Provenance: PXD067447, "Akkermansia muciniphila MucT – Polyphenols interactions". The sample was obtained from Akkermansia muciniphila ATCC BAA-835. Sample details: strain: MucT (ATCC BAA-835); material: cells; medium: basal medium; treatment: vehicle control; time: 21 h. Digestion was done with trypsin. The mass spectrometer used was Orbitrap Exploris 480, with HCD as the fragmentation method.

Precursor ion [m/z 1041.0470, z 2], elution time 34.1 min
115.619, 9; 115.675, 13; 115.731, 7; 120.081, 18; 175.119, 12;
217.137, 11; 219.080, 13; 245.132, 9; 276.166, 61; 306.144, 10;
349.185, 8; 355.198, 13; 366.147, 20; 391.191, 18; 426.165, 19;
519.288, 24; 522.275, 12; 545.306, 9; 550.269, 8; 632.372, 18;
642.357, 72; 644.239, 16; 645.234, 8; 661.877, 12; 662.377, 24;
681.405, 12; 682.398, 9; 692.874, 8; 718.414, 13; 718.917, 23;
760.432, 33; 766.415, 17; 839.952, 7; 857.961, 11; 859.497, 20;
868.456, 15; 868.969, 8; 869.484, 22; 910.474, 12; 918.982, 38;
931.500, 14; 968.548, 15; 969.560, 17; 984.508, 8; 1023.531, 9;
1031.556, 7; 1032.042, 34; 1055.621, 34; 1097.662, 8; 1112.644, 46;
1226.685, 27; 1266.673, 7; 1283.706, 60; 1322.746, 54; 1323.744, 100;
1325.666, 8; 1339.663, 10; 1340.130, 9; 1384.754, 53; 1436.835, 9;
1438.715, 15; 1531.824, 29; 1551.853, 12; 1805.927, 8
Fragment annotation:
- 175.119: y1
- 276.166: y2
- 391.191: y3
- 519.288: y4
- 632.372: y5
- 760.432: y6
- 859.497: y7
- 1055.621: y9
- 1112.644: y10
- 1226.685: y11
- 1283.706: y12
- 642.357: y12 2+
- 1384.754: y13
- 692.874: y13 2+
- 1531.824: y14
- 766.415: y14 2+
- 839.952: y15 2+
- 868.456: y16 2+
- 918.982: y17 2+
- 984.508: y18 2+
- 245.132: b2
- 550.269: b5
- 1805.927: b17
- 1266.673: y12-NH3
- 910.474: y17-NH3 2+
- 217.137: a2
- 522.275: a5
- 1032.042: precursor-H2O 2+
- 306.144: TGF internal
- 120.081: imm(F)
Best hit: LMTGFFTGNGPVVQIKDTR (very strong)
Molecular formula: C93H149N25O27S
Theoretical neutral mass: 2080.0775 Da
Precursor error: +0.9 ppm
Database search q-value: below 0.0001
Source protein: Carboxyl-terminal protease (Amuc_1631, B2UM07)
Location: 439-457
Protein's organism: Akkermansia muciniphila
Neutral mass: 2080.079 Da
Apparently also in the isolation window: SMFYDLPEKVNLPPVSSR/2 at m/z 1040.04, with b2 219.080, y3 349.185, b3 366.147, y5 545.306, b5 644.239, y8 869.484, y9 968.548, y12 1322.746